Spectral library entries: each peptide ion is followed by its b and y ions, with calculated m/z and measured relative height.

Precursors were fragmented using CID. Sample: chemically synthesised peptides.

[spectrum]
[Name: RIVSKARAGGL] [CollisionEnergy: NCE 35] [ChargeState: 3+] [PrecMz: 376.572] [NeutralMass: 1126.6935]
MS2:
132.102 ... 73 y1
185.134 ... 42 b3++
189.123 ... 42 y2
228.650 ... 42 b4++
246.145 ... 10 y3
270.192 ... 135 b2
272.664 ... 73 y6++
292.698 ... 42 b5++
317.182 ... 62 y4
328.216 ... 146 b6++
336.711 ... 146 y7++
369.261 ... 281 b3
406.267 ... 135 b7++
429.761 ... 31 y9++
441.785 ... 62 b8++
456.293 ... 510 b4
470.296 ... 270 b9++
473.283 ... 229 y5
486.303 ... 62 y10++
498.807 ... 791 b10++
544.320 ... 999 y6
584.388 ... 104 b5
672.415 ... 52 y7
759.447 ... 31 y8

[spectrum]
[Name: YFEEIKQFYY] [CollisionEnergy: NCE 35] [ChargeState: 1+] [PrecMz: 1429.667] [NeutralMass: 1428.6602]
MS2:
440.182 ... 30 b3
569.224 ... 140 b4
682.308 ... 200 b5
748.366 ... 220 y5
810.403 ... 100 b6
861.451 ... 100 y6
938.462 ... 509 b7
990.493 ... 40 y7
1085.530 ... 789 b8
1119.536 ... 40 y8
1248.594 ... 999 b9
1266.604 ... 20 y9

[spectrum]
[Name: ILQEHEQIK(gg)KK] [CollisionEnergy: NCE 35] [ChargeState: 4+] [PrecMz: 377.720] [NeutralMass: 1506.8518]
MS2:
227.175 ... 30 b2
342.201 ... 10 y7+++
427.902 ... 180 y9+++
454.589 ... 30 b10+++
465.597 ... 999 y10+++
484.277 ... 40 b4
512.799 ... 20 y7++
577.320 ... 40 y8++
641.349 ... 20 y9++

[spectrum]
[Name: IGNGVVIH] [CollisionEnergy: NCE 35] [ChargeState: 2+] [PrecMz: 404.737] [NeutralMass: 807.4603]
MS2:
156.077 ... 166 y1
171.113 ... 375 b2
269.161 ... 146 y2
285.156 ... 229 b3
319.685 ... 291 y6++
342.177 ... 104 b4
348.195 ... 187 y7++
368.229 ... 624 y3
441.246 ... 146 b5
467.298 ... 250 y4
524.319 ... 541 y5
540.314 ... 83 b6
638.362 ... 999 y6
653.398 ... 42 b7
695.383 ... 812 y7

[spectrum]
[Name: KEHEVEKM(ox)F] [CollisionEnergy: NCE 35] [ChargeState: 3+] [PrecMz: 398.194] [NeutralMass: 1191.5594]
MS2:
166.086 ... 91 y1
258.145 ... 30 b2
262.627 ... 91 b4++
312.161 ... 151 b5++
313.122 ... 91 y2
335.167 ... 61 y5++
376.682 ... 999 b6++
441.217 ... 91 y3
468.218 ... 30 y7++
514.247 ... 151 b8++
524.246 ... 61 b4
532.740 ... 30 y8++
570.259 ... 151 y4
669.328 ... 61 y5

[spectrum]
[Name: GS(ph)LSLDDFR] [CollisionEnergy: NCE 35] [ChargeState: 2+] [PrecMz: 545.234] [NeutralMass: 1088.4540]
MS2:
175.119 ... 70 y1
225.027 ... 30 b2
322.187 ... 899 y2
333.166 ... 20 y5++
338.111 ... 20 b3
425.143 ... 110 b4
433.224 ... 100 y7++
437.214 ... 390 y3
516.724 ... 999 y8++
552.241 ... 460 y4
653.254 ... 140 b6
665.325 ... 539 y5
752.357 ... 609 y6
768.281 ... 140 b7
865.441 ... 120 y7
915.350 ... 20 b8

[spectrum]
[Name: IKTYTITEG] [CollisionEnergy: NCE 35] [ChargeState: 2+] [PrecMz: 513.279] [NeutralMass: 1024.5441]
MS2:
205.082 ... 140 y2
242.186 ... 210 b2
306.130 ... 559 y3
343.234 ... 60 b3
360.718 ... 20 b6++
411.242 ... 60 b7++
419.214 ... 190 y4
456.737 ... 50 y8++
475.763 ... 689 b8++
506.297 ... 190 b4
520.261 ... 60 y5
607.345 ... 240 b5
683.325 ... 50 y6
720.429 ... 999 b6
784.372 ... 420 y7
821.477 ... 579 b7
912.467 ... 80 y8
950.519 ... 20 b8

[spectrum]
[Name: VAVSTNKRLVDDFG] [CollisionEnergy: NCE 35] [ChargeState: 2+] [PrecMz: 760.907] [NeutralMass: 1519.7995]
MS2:
270.181 ... 30 b3
357.213 ... 10 b4
458.261 ... 10 b5
485.296 ... 20 b9++
534.830 ... 60 b10++
572.304 ... 30 b6
582.804 ... 30 y10++
592.343 ... 310 b11++
626.320 ... 130 y11++
649.857 ... 999 b12++
665.314 ... 20 y6
675.854 ... 280 y12++
700.399 ... 40 b7
711.373 ... 130 y13++
723.391 ... 110 b13++
821.415 ... 120 y7
856.500 ... 50 b8
949.510 ... 60 y8
969.584 ... 50 b9
1063.553 ... 80 y9
1068.652 ... 60 b10
1164.601 ... 70 y10
1183.679 ... 20 b11
1251.633 ... 140 y11
1298.706 ... 10 b12
1350.701 ... 30 y12

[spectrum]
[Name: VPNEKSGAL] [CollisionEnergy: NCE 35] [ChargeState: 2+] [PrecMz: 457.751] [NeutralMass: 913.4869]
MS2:
197.128 ... 20 b2
359.690 ... 20 y7++
392.203 ... 20 b8++
408.217 ... 999 y8++
440.214 ... 30 b4
475.287 ... 30 y5
604.330 ... 40 y6
718.373 ... 130 y7
783.400 ... 30 b8
815.426 ... 50 y8